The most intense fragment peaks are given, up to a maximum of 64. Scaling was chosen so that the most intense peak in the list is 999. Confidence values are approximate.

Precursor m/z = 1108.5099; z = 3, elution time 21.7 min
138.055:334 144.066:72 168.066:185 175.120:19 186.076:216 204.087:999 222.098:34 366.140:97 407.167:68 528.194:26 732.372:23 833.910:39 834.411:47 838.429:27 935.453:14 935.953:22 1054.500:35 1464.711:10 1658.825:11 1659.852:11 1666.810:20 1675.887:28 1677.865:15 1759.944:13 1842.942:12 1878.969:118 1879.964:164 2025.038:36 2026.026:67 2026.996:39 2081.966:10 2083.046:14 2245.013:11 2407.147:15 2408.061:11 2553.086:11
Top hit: VLPVN(HexNAc5Hex3Fuc1)VTDYC(cam)QLVR, probability 90%
Mods: an N-glycan of composition HexNAc5Hex3Fuc1 on N5 and carbamidomethylation on C10
Chemical formula: C138H227N25O66S
Bonds covered: 4 of 13
Order not fixed by the main ion series: V1-L2, P3-V6, T7-D8, Y9-V13
Assigned peaks: {"175.12": "y1", "838.43": "y6", "1054.50": "y8", "732.37": "y12++", "935.45": "y7-H2O", "138.06": "ox HexNAc fragment", "144.07": "ox HexNAc fragment", "168.07": "ox HexNAc-2H2O", "186.08": "ox HexNAc-H2O", "204.09": "ox HexNAc", "366.14": "ox HexHexNAc", "528.19": "ox Hex2HexNAc", "1675.89": "Y0", "1878.97": "Y1", "2025.04": "Y1+Fuc", "1879.96": "Y1 isotope", "2026.03": "Y1+Fuc isotope"}

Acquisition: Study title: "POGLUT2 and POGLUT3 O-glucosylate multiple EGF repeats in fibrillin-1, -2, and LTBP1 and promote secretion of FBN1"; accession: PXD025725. The sample originates from Homo sapiens. The sample: strain: HEK293T; material: recombinant protein purified from conditioned medium; genotype: wild type; protein: FBN1 N-terminal fragment. Protease used: trypsin. Acquisition: HCD on Q Exactive.